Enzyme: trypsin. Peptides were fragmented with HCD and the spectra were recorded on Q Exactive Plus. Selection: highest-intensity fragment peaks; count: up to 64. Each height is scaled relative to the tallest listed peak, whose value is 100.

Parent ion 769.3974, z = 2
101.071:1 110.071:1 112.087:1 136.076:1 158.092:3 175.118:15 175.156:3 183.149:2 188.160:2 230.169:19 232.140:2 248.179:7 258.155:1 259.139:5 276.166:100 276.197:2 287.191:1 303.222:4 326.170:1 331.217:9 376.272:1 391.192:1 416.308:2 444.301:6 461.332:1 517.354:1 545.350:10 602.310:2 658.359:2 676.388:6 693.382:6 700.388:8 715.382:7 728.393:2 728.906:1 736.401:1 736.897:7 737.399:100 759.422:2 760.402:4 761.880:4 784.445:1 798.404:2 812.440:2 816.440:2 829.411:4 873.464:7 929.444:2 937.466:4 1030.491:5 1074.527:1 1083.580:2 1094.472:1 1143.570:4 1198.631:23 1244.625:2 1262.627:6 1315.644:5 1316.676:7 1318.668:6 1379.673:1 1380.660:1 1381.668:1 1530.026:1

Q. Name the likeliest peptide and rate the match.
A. [TMT6plex]-TLTMM[Oxidation]GGPIDTR, probability 95%

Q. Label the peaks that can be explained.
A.
* 112.09 = Imm-R-NH3
* 158.09 = y1-NH3
* 175.12 = y1
* 230.17 = whole tag
* 258.16 = y2-H2O
* 259.14 = y2-NH3
* 276.17 = y2
* 303.22 = a1
* 326.17 = internal PID
* 331.22 = b1
* 391.19 = y3
* 416.31 = a2
* 444.30 = b2
* 517.35 = a3
* 545.35 = b3
* 676.39 = b4
* 737.40 = precursor-CH4SO²⁺
* 759.42 = b5-CH4SO
* 798.40 = y8-CH4SO
* 873.46 = b7-CH4SO
* 929.44 = y9-CH4SO
* 937.47 = b7
* 1030.49 = y10-CH4SO
* 1198.63 = b10-CH4SO
* 1244.63 = b10-H2O
* 1262.63 = b10

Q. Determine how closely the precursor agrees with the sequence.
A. Compared with the calculated m/z (769.3994), the error amounts to -2.6 ppm.